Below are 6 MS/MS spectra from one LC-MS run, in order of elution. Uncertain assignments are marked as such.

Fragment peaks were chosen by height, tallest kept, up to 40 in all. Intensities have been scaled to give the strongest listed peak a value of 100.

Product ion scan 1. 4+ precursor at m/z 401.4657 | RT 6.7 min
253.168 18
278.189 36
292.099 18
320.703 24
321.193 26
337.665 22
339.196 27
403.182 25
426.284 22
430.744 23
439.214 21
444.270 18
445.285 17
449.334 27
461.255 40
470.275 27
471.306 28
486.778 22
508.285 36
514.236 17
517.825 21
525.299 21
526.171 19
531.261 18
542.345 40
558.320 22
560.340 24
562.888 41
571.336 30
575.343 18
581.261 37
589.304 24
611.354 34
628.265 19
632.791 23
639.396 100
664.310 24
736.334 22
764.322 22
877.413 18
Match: LGTHGDAPGASPAARKP [90%]
Error: +3.9 ppm
Assignments:
ion	m/z
b10++	439.214
y4	471.306
b12++	531.261
y5	542.345
b6	581.261
y13-NH3++	589.304
y6	639.396
b10	877.413

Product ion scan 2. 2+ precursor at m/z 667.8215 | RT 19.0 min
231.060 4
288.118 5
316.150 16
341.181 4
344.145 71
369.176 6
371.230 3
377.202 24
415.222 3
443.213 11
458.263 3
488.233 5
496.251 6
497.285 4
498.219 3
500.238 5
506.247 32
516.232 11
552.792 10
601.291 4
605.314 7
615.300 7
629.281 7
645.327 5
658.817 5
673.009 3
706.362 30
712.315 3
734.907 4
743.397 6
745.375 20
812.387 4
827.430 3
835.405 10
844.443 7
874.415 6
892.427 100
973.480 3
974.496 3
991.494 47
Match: DDIVGETVEKTE [99%]
Error: +2.7 ppm
Assignments:
ion	m/z
b2	231.060
internal GET	288.118
a3	316.150
b3	344.145
y3	377.202
a4	415.222
b4	443.213
internal TVEK	458.263
y4-H2O	488.233
y9++	496.251
b5	500.238
y4	506.247
y10++	552.792
y5	605.314
b6	629.281
precursor-H2O++	658.817
y6	706.362
b7-H2O	712.315
y7	835.405
y8-H2O	874.415
y8	892.427
y9-H2O	973.480
y9	991.494

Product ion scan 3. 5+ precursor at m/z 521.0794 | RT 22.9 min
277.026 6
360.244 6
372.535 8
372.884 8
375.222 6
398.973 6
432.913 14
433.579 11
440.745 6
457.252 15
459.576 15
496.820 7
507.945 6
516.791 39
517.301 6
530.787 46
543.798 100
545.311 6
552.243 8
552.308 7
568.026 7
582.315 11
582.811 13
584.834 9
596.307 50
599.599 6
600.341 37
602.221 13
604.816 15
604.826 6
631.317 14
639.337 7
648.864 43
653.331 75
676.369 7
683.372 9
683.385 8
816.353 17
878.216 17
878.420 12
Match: GKRDNRVAYMNPIAMARSRGPIQ [90%]
Error: +2.5 ppm
Assignments:
ion	m/z
y12+++	432.913
b8-NH3++	440.745
b4	457.252
b9++	530.787
y10++	543.798
b10++	596.307
y11++	600.341
y12++	648.864
b11++	653.331

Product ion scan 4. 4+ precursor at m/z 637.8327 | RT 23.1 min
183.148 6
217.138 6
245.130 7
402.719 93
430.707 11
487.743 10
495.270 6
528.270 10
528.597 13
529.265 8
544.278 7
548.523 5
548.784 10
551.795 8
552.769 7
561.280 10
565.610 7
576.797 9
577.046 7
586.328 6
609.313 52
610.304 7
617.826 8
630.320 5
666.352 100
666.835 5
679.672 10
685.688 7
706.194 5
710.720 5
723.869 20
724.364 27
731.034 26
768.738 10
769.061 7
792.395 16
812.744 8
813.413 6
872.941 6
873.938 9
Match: LMLHQTIQHDPLTTDLRSSADR [90%]
Error: +6.0 ppm
Assignments:
ion	m/z
a2	217.138
b2	245.130
y7++	402.719
b4	495.270
internal PLTTD	528.270
y14+++	528.597
b9++	551.795
y10-NH3++	552.769
y10++	561.280
y20++++	576.797
y20++++ isotope	577.046
b10++	609.313
y11++	617.826
y12++	666.352
y13++	723.869
y13++ isotope	724.364
y19+++	731.034
y20+++	768.738
y14++	792.395
b15++	872.941

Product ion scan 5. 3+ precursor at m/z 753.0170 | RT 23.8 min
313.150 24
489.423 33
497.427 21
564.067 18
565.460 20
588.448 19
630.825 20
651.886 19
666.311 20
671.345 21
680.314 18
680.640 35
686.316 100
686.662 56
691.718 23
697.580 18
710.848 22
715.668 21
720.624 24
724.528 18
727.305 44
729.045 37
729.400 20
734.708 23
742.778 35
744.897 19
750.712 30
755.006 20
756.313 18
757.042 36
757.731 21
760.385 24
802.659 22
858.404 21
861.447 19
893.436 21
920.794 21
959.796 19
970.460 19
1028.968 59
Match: LSPGTSDTKDLMGNIEQNEHA [60%]
Assignments:
ion	m/z
y19+++	686.316
y6	727.305
y19++	1028.968

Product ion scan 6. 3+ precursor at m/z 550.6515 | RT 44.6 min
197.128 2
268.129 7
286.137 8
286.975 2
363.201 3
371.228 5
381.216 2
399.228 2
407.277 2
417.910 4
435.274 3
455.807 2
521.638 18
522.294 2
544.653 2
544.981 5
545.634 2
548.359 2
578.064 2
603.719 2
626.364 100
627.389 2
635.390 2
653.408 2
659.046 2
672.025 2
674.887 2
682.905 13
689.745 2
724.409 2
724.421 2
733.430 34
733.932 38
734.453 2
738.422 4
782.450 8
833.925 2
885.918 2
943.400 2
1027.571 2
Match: SPTIPSRLYSLLFR [99%]
Error: +1.6 ppm
Assignments:
ion	m/z
b3-H2O	268.129
b3	286.137
a4	371.228
b4-H2O	381.216
b4	399.228
y3	435.274
y13+++	521.638
precursor-H2O+++	544.653
precursor-NH3+++	544.981
y4	548.359
y10++	626.364
y5	635.390
y11++	682.905
y12-H2O++	724.421
y12++	733.430
y12++ isotope	733.932
b13++	738.422

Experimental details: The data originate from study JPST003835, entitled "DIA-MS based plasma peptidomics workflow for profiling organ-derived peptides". The sample was taken from Mus musculus. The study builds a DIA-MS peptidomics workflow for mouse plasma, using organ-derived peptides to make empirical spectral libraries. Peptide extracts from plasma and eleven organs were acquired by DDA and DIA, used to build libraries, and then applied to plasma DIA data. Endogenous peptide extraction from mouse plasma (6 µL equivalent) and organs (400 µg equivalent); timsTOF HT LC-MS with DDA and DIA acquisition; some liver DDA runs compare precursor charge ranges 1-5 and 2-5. The sample: material: cerebellum; extract: endogenous peptide extract. The samples were not digested with a protease. The peptides were measured on timsTOF HT.